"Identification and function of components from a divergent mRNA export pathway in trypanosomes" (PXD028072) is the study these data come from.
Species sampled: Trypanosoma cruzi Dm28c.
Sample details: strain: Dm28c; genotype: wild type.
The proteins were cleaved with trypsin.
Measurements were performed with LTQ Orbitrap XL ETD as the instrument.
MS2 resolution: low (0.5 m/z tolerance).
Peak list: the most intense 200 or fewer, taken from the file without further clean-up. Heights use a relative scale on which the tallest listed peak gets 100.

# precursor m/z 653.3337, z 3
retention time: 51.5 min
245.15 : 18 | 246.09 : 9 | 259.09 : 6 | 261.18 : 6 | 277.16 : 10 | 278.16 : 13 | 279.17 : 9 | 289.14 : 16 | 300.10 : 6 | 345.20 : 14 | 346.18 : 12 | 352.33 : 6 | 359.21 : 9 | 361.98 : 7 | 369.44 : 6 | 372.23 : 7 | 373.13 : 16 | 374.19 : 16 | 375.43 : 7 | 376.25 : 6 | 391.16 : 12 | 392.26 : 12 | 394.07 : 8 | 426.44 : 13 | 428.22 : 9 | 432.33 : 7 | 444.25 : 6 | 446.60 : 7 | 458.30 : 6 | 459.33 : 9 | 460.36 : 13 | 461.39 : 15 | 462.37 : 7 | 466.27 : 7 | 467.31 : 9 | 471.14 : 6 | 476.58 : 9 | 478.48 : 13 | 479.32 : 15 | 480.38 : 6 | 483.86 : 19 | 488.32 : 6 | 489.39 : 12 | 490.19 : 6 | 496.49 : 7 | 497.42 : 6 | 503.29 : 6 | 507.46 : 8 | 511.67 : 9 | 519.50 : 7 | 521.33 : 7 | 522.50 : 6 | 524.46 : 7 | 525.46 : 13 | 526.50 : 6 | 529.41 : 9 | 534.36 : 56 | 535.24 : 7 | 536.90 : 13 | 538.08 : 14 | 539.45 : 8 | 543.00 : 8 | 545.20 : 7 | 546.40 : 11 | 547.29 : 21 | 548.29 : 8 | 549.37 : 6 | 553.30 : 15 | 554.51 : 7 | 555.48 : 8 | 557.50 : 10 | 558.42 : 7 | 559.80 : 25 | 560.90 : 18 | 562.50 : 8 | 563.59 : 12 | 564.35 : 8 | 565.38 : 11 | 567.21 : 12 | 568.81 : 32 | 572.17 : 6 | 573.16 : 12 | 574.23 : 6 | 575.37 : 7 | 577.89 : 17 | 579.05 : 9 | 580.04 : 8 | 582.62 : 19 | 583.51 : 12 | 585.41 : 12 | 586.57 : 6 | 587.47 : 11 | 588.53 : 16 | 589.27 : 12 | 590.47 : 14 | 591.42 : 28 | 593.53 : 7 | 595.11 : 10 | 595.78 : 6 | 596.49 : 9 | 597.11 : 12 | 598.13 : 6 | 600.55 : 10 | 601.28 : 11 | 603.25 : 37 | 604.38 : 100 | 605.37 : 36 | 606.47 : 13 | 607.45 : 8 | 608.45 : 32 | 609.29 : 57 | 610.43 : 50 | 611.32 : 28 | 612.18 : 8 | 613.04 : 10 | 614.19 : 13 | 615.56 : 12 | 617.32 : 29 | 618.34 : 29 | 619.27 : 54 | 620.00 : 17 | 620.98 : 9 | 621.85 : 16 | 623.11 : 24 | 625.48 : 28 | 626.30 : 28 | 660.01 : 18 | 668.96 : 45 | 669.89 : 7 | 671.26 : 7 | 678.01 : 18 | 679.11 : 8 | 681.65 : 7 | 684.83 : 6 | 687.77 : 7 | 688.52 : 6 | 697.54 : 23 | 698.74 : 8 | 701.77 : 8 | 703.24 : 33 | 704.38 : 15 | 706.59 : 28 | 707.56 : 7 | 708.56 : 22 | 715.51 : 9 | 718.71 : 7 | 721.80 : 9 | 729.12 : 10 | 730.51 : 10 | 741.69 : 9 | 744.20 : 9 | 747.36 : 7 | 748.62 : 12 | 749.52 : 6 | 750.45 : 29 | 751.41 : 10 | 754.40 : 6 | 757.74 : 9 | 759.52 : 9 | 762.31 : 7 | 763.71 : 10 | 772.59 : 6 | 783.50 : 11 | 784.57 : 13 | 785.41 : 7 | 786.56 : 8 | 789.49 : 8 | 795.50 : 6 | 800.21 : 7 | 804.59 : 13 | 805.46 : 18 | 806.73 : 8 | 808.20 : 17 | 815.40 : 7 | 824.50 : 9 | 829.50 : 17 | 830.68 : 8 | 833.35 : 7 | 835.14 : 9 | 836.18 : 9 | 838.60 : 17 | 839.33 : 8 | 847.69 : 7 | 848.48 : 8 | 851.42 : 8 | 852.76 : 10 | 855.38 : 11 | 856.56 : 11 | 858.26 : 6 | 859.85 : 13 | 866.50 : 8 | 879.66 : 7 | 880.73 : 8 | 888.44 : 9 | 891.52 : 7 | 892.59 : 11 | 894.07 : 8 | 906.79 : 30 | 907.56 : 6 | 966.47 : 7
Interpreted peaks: 359.21 = y3, 460.36 = y4, 547.29 = y5, 604.38 = y6, 804.59 = y8, 891.52 = y9, 851.42 = b8, 966.47 = b9, 483.86 = b9^2, 534.36 = b10^2, 577.89 = b11^2, 678.01 = b13^2, 568.81 = b11-H2O^2, 619.27 = b12-H2O^2, 668.96 = b13-H2O^2, 703.24 = y7 or y14^2, 548.29 = y5 M+1, 605.37 = y6 M+1
Peptide: DGPHFPVTDTSTVGSTLVK [almost certain]
Mass error: -0.0 ppm; Cleavages seen: 8 of 18; Source protein: Uncharacterized protein (TCDM_05758, V5DEB6); Taxon: Trypanosoma cruzi